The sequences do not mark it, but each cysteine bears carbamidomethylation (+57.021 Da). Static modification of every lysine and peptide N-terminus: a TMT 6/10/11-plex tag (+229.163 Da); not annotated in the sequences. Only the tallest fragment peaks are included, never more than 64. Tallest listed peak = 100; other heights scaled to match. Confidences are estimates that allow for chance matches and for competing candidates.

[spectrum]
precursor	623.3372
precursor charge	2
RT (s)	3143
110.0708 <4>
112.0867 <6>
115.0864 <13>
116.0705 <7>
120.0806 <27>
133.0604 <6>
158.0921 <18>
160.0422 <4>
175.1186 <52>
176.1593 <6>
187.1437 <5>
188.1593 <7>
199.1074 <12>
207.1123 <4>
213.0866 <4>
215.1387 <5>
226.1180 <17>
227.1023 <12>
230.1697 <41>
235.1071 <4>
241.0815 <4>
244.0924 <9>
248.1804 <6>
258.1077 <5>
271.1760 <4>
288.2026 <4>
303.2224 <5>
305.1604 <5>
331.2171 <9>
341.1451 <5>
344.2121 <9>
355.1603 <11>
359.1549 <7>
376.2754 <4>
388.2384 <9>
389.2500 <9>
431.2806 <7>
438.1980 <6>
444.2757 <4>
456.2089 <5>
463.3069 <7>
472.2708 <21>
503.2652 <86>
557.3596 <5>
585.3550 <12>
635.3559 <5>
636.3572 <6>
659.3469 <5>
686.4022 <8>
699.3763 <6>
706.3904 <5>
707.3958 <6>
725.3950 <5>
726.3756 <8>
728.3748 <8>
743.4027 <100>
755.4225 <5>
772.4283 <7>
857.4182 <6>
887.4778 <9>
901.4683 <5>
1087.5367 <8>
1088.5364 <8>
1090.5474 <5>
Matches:
  TGDPQETLR, near certain, 99%
Precursor mass error: +2.8 ppm
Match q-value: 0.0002
Organism: Homo sapiens
Observed mass: 1244.660 Da
Fragment matches:
- R-NH3 immonium, 112.09
- y1-NH3, 158.09
- y1, 175.12
- int. TL-CO, 187.14
- int. DP, 213.09
- int. TL, 215.14
- int. PQ, 226.12
- intact tag, 230.17
- int. QE, 258.11
- y2-NH3, 271.18
- y2, 288.20
- a1, 303.22
- b1, 331.22
- int. DPQ, 341.15
- int. PQE, 355.16
- int. QET, 359.15
- b2, 388.24
- y3, 389.25
- int. PQET, 456.21
- b3, 503.27
- y6-H2O, 725.40
- y6-NH3, 726.38
- b5, 728.37
- y6, 743.40
- b6, 857.42

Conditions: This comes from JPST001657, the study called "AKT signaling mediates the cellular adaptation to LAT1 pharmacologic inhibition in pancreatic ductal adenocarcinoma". Source organism: Homo sapiens. Experimental condition: strain: MIA PaCa-2; material: cells. Proteins were proteolysed with trypsin. Acquisition was done on Q Exactive.